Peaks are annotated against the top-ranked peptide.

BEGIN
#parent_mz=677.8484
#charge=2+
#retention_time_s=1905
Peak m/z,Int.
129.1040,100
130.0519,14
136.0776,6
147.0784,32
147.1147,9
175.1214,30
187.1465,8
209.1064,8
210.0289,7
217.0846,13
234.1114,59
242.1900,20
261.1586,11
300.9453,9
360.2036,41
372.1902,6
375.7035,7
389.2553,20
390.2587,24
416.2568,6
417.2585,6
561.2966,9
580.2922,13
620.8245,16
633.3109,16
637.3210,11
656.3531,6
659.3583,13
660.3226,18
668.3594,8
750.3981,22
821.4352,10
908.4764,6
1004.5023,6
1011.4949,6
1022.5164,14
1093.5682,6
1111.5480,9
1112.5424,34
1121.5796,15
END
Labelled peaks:
y1: 147.0784
y2: 234.1114
b2: 209.1064
b6: 580.2922
b8: 750.3981
b8++: 375.7035
b9: 821.4352
b10: 908.4764
b11: 1022.5164
b12: 1121.5796
b12++: 561.2966
y1-NH3: 130.0519
y2-NH3: 217.0846
b11-H2O: 1004.5023
ASNV internal: 372.1902
Proposed peptides: {"AHASNVGIASNVSQ": "99%"}
Formula: C55H91N19O21
Theoretical neutral mass: 1353.6637 Da
Precursor error: +13.7 ppm
Intensity explained: 35%
Cleavages seen: 8 of 13
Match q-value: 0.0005
Organism: Leuconostoc gelidum
Cleavage: one end was not made by the enzyme
Order not shown by the fragments: A1-H2, A3-V6, G7-I8

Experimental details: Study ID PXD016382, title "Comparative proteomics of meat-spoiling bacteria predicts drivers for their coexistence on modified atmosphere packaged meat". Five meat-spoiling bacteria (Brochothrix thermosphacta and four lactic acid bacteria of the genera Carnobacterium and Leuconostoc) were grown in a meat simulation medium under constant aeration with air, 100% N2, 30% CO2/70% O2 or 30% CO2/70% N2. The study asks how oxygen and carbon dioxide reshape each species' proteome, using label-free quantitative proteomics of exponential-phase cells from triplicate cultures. Experimental condition: material: bacterial cells; medium: meat simulation medium; time: exponential growth phase. Digested with trypsin. The instrument was Q Exactive HF-X, and the fragmentation method was HCD.